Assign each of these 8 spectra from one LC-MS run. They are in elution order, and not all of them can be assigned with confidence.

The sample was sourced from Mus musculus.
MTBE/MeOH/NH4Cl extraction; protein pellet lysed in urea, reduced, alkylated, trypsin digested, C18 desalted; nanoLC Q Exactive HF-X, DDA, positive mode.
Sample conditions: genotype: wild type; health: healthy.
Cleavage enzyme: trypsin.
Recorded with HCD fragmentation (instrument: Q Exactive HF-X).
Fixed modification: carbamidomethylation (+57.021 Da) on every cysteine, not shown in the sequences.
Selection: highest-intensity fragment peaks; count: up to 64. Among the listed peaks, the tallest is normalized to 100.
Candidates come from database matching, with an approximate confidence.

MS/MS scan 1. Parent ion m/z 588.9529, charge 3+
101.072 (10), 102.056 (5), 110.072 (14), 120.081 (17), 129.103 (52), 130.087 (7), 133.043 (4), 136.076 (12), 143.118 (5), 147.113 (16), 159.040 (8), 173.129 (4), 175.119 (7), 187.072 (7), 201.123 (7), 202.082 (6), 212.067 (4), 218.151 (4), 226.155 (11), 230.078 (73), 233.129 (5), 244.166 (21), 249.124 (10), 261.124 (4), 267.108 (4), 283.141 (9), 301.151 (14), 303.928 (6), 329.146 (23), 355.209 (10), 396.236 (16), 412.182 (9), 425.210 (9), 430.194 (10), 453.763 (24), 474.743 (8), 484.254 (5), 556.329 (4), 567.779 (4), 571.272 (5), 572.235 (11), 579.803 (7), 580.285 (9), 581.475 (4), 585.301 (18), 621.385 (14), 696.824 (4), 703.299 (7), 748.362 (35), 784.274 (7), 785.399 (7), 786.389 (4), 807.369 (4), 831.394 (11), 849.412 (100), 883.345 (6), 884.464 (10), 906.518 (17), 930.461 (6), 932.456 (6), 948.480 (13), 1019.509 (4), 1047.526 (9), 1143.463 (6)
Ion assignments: 102.056 -> Imm-E | 129.103 -> y1-H2O+ | 130.087 -> y1-NH3+ | 133.043 -> Imm-C(cam) | 136.076 -> Imm-Y | 147.113 -> y1+ | 396.236 -> b4+ | 572.235 -> y9++ | 621.385 -> b6+ | 784.274 -> y6+ | 883.345 -> y7+ | 1143.463 -> y9+
Sequence: RAPAPKPYVCMECGK selected as M+1 (prob. 0.85)
Formula: C75H122N22O21S3; Monoisotopic mass: 1762.8317 Da; Organism: Mus musculus; Precursor neutral mass: 1763.837 Da (M+1 peak); Order not shown by the fragments: R1-A4, P5-K6, P7-Y8, C10-G14

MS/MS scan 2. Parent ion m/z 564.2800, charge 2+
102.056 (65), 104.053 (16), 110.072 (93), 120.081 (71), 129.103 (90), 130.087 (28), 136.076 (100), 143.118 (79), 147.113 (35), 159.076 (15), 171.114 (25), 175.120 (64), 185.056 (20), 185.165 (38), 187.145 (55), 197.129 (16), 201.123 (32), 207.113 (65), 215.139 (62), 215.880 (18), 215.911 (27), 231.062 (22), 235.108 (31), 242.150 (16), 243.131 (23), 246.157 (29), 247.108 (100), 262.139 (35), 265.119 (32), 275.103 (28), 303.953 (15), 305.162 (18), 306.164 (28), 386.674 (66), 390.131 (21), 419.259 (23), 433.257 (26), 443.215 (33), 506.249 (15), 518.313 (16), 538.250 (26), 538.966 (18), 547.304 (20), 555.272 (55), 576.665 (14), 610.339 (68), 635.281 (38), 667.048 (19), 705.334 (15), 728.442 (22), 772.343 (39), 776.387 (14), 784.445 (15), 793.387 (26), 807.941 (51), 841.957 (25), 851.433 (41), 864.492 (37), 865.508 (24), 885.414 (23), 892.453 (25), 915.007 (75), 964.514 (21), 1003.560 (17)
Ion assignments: 102.056 -> a1+ | 104.053 -> Imm-M | 110.072 -> Imm-H | 175.120 -> y1+ | 215.139 -> a2+ | 243.131 -> b2+ | 246.157 -> y2+ | 386.674 -> y6++ | 390.131 -> int(EME) | 443.215 -> y7++ | 506.249 -> y4+ | 555.272 -> p-H2O++ | 635.281 -> y5+ | 772.343 -> y6+ | 885.414 -> y7+
Sequence: EILHEMEAR (prob. 0.99)
Formula: C47H78N14O16S; Monoisotopic mass: 1126.5441 Da; Organism: Mus musculus; Precursor neutral mass: 1126.545 Da; Order not shown by the fragments: E1-I2, M6-E7

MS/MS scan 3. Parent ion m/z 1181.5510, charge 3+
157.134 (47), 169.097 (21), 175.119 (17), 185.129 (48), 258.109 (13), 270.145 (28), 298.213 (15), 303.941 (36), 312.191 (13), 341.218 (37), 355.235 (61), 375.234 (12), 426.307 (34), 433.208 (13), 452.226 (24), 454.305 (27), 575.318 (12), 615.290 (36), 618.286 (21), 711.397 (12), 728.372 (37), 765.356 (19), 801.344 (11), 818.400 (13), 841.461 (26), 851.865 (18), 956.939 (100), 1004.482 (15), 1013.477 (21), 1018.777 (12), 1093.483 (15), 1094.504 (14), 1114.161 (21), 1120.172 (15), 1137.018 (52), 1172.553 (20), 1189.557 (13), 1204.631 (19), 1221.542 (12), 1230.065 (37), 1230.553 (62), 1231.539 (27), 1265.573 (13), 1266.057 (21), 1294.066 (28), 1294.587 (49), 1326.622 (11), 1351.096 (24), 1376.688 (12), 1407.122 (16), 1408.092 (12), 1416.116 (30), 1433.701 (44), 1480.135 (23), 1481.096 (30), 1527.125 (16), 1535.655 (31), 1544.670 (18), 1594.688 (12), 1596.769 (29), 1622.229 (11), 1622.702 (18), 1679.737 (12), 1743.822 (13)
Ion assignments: 157.134 -> a2+ | 175.119 -> y1+ | 185.129 -> b2+ | 258.109 -> int(QE) | 298.213 -> b3+ | 312.191 -> int(PLT) | 355.235 -> b4+ | 375.234 -> y3+ | 426.307 -> a5+ | 454.305 -> b5+ | 575.318 -> y5+ | 711.397 -> b7+ | 801.344 -> y13++ | 818.400 -> y7+ | 851.865 -> y14++ | 956.939 -> y16++ | 1004.482 -> y8+ | 1013.477 -> y17++ | 1093.483 -> y18++ | 1137.018 -> y19++ | 1172.553 -> y10-NH3+ | 1189.557 -> y10+ | 1221.542 -> y20-NH3++ | 1230.065 -> y20++ | 1265.573 -> y21++ | 1294.066 -> y22++ | 1326.622 -> y11+ | 1351.096 -> y23++ | 1407.122 -> y24-NH3++ | 1480.135 -> y25++ | 1535.655 -> y26-NH3++ | 1622.229 -> y28++
Sequence: AILGVQEENGAWSCLPLTCDHNAWNEAELSR selected as M+2 (prob. 0.75); else AILGVQEEN[Deamidated]GAWSCLPLTCDHNAWNEAELSR selected as M+1 (prob. 0.20)
Deamidation and a 13C precursor both add about 1 Da.
Organism: Mus musculus; Precursor neutral mass: 3541.631 Da (M+2 peak)

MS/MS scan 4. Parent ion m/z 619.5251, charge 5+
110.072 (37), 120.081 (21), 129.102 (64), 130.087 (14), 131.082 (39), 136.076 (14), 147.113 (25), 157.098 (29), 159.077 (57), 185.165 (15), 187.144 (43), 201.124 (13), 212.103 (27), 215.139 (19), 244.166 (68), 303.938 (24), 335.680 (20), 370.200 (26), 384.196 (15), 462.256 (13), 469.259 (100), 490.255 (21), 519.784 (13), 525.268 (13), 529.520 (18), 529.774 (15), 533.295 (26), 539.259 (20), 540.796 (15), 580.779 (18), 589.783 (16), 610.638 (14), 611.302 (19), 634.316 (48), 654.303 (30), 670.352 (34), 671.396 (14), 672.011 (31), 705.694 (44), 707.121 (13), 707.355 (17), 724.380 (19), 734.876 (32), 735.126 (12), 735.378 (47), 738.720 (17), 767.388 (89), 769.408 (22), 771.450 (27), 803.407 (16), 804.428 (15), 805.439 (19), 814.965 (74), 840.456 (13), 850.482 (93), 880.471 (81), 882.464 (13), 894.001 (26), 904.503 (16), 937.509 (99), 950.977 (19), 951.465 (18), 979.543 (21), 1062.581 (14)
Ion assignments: 110.072 -> Imm-H | 120.081 -> Imm-F | 129.102 -> a1+ | 130.087 -> y1-NH3+ | 131.082 -> int(AS-CO) | 147.113 -> y1+ | 157.098 -> b1+ | 159.077 -> int(AS) | 187.144 -> int(TL-CO) | 201.124 -> int(LS) | 215.139 -> int(TL) | 335.680 -> y6++ | 384.196 -> b6++ | 462.256 -> y4+ | 469.259 -> y9++ | 490.255 -> y14+++ | 519.784 -> y10++ | 533.295 -> y5+ | 540.796 -> b9++ | 610.638 -> y17+++ | 634.316 -> y18+++ | 654.303 -> b5+ | 670.352 -> y6+ | 672.011 -> y19+++ | 705.694 -> y20+++ | 734.876 -> y14++ | 735.378 -> y14++ isotope | 738.720 -> y21+++ | 767.388 -> b6+ | 803.407 -> y15++ | 804.428 -> b14-H2O++ | 840.456 -> y8+ | 880.471 -> b7+ | 937.509 -> y9+ | 950.977 -> y18++ | 979.543 -> b8+ | 1062.581 -> b9-H2O+
Sequence: [Carbamyl]-LLSHCLLVTLASHHPADFTPAVHASLDK (prob. 0.85)
Formula: C138H217N39O40S; Monoisotopic mass: 3092.5866 Da; Precursor neutral mass: 3092.589 Da; Order not shown by the fragments: L2-C5, S12-H13, P15-F18, A21-V22, S25-D27

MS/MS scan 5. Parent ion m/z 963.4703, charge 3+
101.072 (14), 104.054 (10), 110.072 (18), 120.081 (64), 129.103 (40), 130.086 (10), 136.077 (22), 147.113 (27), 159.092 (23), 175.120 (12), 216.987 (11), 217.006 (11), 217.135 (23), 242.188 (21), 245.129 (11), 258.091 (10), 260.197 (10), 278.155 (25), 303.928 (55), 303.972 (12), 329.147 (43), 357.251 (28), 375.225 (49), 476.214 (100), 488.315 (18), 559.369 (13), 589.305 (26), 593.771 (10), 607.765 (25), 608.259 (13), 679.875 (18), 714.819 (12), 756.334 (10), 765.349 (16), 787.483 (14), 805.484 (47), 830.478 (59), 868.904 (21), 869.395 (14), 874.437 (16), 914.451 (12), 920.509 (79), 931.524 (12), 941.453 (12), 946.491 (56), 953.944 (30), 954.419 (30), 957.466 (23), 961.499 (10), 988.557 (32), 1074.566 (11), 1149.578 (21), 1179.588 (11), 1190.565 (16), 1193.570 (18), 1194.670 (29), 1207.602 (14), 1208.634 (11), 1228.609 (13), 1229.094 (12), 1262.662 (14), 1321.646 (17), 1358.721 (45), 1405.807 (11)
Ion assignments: 104.054 -> Imm-M | 110.072 -> Imm-H | 120.081 -> Imm-F | 129.103 -> y1-H2O+ | 130.086 -> y1-NH3+ | 147.113 -> y1+ | 159.092 -> Imm-W | 217.135 -> a2+ | 242.188 -> y2-H2O+ | 245.129 -> b2+ | 260.197 -> y2+ | 357.251 -> y3+ | 607.765 -> b10++ | 679.875 -> y12++ | 756.334 -> b13-NH3++ | 931.524 -> y8+ | 988.557 -> y9+ | 1228.609 -> y22++ | 1321.646 -> y23++ | 1358.721 -> y12+
Sequence: FPWTNENMGHVNTPCIGSLLCTPIK selected as M+2 (prob. 0.85)
Formula: C127H196N34O37S3; Monoisotopic mass: 2885.3663 Da; Organism: Mus musculus; Precursor neutral mass: 2887.389 Da (M+2 peak); Order not shown by the fragments: F1-P2, T4-H10, V11-T13, P14-I16, S18-T22

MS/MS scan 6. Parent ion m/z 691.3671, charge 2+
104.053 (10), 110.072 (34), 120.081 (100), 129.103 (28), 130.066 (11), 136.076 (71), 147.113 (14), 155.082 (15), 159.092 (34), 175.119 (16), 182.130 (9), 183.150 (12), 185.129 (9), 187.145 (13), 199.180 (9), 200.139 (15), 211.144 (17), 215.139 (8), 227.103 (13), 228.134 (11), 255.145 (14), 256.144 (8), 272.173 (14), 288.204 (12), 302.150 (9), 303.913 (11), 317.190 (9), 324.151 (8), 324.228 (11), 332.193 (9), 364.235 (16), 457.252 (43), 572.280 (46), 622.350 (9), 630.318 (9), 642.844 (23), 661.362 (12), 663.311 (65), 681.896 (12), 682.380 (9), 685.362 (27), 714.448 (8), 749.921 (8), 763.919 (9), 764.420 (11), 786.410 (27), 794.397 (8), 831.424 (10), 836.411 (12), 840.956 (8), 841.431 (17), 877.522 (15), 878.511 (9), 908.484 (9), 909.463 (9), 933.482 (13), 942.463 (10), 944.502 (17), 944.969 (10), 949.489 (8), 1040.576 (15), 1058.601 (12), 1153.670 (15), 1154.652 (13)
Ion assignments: 129.103 -> y1-H2O+ | 147.113 -> y1+ | 324.151 -> b3+ | 332.193 -> y3+ | 642.844 -> y12++ | 661.362 -> y6+ | 836.411 -> b8+ | 949.489 -> b9+ | 1040.576 -> y10-H2O+ | 1058.601 -> y10+
Sequence: PPELGNLDLTGQK (prob. 0.60)
Precursor neutral mass: 1380.720 Da

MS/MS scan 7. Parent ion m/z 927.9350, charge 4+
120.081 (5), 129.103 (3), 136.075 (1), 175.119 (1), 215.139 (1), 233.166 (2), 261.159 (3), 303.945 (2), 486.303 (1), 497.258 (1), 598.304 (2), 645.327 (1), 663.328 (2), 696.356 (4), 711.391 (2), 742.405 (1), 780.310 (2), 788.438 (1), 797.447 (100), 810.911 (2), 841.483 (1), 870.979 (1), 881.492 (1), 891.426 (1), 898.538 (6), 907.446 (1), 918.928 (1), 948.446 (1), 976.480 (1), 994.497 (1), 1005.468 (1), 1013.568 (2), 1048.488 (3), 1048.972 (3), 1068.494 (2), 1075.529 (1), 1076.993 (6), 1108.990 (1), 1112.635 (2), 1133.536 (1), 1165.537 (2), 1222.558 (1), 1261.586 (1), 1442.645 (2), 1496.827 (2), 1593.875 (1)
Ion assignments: 120.081 -> Imm-F | 136.075 -> Imm-Y | 175.119 -> y1+ | 215.139 -> a2+ | 497.258 -> y4+ | 598.304 -> y5+ | 645.327 -> b5-H2O+ | 663.328 -> b5+ | 711.391 -> y6+ | 810.911 -> y14++ | 881.492 -> y8+ | 907.446 -> b7+ | 976.480 -> b8-H2O+ | 994.497 -> b8+ | 1048.488 -> y18++ | 1068.494 -> y19-NH3++ | 1076.993 -> y19++ | 1133.536 -> y20++ | 1442.645 -> b12+
Sequence: EIKYEPFSFADDIGSNNCGYYDLQAVLTHQGR selected as M+1 (prob. 0.90)
Formula: C164H239N43O54S; Monoisotopic mass: 3706.6998 Da; Organism: Mus musculus; Precursor neutral mass: 3707.711 Da (M+1 peak); Order not shown by the fragments: E1-E5, P6-F7, F9-D12, S15-C18, G19-Q24, A25-V26, H29-G31

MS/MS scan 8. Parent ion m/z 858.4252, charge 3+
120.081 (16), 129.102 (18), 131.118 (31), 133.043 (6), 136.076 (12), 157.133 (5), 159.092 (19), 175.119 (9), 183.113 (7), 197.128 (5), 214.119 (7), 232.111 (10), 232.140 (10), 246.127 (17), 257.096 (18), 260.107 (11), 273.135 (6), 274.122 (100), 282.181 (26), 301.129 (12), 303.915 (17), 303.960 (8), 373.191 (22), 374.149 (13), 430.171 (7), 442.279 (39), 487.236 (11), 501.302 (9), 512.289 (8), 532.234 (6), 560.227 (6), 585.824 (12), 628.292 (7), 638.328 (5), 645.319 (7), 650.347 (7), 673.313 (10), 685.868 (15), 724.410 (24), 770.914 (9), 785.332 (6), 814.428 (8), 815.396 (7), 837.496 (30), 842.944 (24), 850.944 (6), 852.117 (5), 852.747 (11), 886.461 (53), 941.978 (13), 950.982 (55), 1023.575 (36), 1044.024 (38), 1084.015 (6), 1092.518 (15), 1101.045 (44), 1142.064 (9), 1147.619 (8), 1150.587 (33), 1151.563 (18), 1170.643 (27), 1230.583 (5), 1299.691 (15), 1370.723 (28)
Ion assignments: 120.081 -> Imm-F | 133.043 -> Imm-C(cam) | 159.092 -> Imm-W | 175.119 -> y1+ | 214.119 -> int(VN) | 232.111 -> int(CV-CO) | 232.140 -> y2+ | 246.127 -> a2+ | 260.107 -> int(CV) | 273.135 -> int(NW-CO) | 274.122 -> b2+ | 301.129 -> int(NW) | 373.191 -> b3+ | 374.149 -> int(CVN) | 430.171 -> int(NWE) | 442.279 -> y4+ | 487.236 -> b4+ | 512.289 -> y9++ | 560.227 -> int(CVNW) | 585.824 -> y10++ | 645.319 -> a5+ | 650.347 -> y11++ | 673.313 -> b5+ | 685.868 -> y12++ | 724.410 -> y7+ | 770.914 -> y14++ | 785.332 -> b6-NH3+ | 814.428 -> y15++ | 837.496 -> y8+ | 842.944 -> y16++ | 852.747 -> p-NH3+++ | 886.461 -> y17++ | 941.978 -> y18-H2O++ | 950.982 -> y18++ | 1023.575 -> y9+ | 1044.024 -> y19++ | 1101.045 -> y20++ | 1142.064 -> y21-NH3++ | 1150.587 -> y21++ | 1170.643 -> y10+ | 1230.583 -> y22++ | 1299.691 -> y11+ | 1370.723 -> y12+
Sequence: ICVNWESGSGIAEFWLN[Ammonia-loss]GKPLGR (prob. 0.75)
Precursor neutral mass: 2572.254 Da